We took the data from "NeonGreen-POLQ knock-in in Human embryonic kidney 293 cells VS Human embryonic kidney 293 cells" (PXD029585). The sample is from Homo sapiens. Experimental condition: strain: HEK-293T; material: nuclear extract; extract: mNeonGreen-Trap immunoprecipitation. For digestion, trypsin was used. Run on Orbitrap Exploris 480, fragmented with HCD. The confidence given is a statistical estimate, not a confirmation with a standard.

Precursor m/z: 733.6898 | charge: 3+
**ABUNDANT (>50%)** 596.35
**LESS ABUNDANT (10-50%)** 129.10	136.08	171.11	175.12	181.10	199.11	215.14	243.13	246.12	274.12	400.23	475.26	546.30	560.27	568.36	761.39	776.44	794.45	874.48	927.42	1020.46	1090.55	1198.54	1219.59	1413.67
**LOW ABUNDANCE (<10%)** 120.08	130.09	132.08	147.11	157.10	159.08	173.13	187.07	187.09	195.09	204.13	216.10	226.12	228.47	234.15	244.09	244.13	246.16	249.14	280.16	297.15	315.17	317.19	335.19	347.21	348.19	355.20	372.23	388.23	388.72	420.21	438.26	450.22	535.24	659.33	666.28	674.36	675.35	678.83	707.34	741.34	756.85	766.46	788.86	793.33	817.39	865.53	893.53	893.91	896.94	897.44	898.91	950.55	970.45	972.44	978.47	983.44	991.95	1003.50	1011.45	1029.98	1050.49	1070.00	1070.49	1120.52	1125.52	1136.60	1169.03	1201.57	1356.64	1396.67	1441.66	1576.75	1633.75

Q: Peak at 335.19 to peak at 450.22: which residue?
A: Delta = 115.03; match: aspartate (D) (residue mass 115.03).

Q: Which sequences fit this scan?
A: VGVGTCGIADKPMTQYQDTSK
Chance of being right: 90%

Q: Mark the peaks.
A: 147.11 -> y1, 234.15 -> y2, 335.19 -> y3, 450.22 -> y4, 741.34 -> y6, 970.45 -> y8, 1198.54 -> y10, 1441.66 -> y12, 756.85 -> y13++, 972.44 -> y18++, 1050.49 -> y20++, 157.10 -> b2, 983.44 -> b19++, 130.09 -> y1-NH3, 560.27 -> y5-H2O, 129.10 -> a2, 136.08 -> Y immonium
Another precursor seems to contribute: RATAPVPTVGEGYGYGHESELSQASAAAR [z=4] - 175.12 -> y1, 246.16 -> y2, 317.19 -> y3, 388.23 -> y4, 400.23 -> b4, 475.26 -> y5, 546.30 -> y6, 596.35 -> b6, 674.36 -> y7, 761.39 -> y8, 794.45 -> b8, 874.48 -> y9, 893.53 -> b9, 950.55 -> b10, 1090.55 -> y11, 1136.60 -> b12, 1219.59 -> y12, 1356.64 -> y13, 1413.67 -> y14, 1633.75 -> y16